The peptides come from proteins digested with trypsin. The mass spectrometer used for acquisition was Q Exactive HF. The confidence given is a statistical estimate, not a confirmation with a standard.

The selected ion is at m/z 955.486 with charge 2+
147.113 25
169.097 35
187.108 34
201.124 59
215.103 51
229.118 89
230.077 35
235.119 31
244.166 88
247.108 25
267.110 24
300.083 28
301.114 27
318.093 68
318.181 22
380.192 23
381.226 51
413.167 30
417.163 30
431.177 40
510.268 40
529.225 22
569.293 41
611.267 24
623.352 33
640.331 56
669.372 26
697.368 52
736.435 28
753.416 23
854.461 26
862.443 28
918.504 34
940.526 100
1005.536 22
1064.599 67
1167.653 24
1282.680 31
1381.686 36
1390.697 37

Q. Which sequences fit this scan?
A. VDIDNADNIGFLIEHPK - 99%

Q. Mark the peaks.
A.
147.113  y1
187.108  a2
215.103  b2
244.166  y2
301.114  int. DNA
318.181  int. IGF
380.192  int. IEH
381.226  y3
510.268  y4
611.267  b6-NH3
623.352  y5
736.435  y6
940.526  y8
1167.653  y10
1282.680  y11

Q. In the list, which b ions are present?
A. b2.

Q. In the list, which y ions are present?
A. y1, y2, y3, y4, y5, y6, y8, y10 and y11.